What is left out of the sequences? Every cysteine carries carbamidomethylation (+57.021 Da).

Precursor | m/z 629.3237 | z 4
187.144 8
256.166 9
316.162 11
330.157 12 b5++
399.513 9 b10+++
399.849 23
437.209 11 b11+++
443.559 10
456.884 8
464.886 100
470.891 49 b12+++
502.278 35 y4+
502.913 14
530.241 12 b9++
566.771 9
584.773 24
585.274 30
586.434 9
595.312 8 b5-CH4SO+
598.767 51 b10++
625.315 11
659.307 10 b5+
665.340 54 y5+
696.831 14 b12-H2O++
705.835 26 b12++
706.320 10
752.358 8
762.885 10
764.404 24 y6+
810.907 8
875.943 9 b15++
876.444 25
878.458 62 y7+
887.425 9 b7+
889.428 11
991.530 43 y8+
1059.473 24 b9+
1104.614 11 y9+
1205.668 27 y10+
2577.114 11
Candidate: M[Oxidation]RFAHIDGDHLTLLNVYHAFK
ID confidence: very high, 99%
Other possibilities: -
Modifications: oxidation on M1; Chemical formula: C115H172N32O30S; Theoretical neutral mass: 2513.2638 Da; Precursor mass error: +0.8 ppm; Bond coverage: 11 of 20; Organism: Homo sapiens

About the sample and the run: Sampled organism(s): Homo sapiens. Experimental condition: strain: U2OS; extract: His10-SUMO-2 conjugate purification (denaturing). Protease for the digest: trypsin. MS/MS fragmentation: HCD.